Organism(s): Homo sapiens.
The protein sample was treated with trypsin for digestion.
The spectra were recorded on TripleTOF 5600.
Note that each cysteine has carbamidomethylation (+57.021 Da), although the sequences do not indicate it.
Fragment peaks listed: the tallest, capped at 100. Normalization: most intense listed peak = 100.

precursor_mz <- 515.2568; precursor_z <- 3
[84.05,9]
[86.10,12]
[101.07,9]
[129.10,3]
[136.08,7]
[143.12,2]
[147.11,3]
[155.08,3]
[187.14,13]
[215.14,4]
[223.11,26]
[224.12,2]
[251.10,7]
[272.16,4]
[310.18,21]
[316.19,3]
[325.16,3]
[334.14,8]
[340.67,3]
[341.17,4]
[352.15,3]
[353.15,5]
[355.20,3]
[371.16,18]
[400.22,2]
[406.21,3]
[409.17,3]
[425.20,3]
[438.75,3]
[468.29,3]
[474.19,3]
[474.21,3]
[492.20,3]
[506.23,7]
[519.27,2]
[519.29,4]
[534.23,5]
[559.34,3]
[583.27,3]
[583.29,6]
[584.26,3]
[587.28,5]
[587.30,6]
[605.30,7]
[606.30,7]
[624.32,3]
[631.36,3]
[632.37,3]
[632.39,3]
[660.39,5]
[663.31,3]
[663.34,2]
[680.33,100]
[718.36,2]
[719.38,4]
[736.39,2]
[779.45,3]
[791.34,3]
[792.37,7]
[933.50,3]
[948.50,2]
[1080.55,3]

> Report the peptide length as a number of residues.
The peptide has 14 residues.

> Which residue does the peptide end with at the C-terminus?
Lysine [K].

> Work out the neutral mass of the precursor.
1542.749 Da, found by subtracting 1.00728 from the m/z and multiplying the difference by 3.

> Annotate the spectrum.
147.11: y1 +K, 310.18: y2 +Y, 425.20: y3 +D, 583.27: y5 +GT, 680.33: y6 +P, 340.67: y6++, 251.10: b2 +SY, 352.15: b3 +T, 736.39: b7, 129.10: y1-H2O, 663.31: y6-NH3, 334.14: b3-H2O, 605.30: b6-H2O, 223.11: a2, 155.08: int. PG, 187.14: int. TI-CO, 215.14: int. TI, 272.16: int. ITG, 316.19: int. TIT, 371.16: int. PGTD, 84.05: imm(Q-NH3), 86.10: imm(L/I), 101.07: imm(Q), 136.08: imm(Y)

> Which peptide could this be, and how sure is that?
* SYTITGLQPGTDYK	0.99

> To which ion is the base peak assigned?
m/z 680.33, ion y6, the last 6 residues (PGTDYK), charge 1+.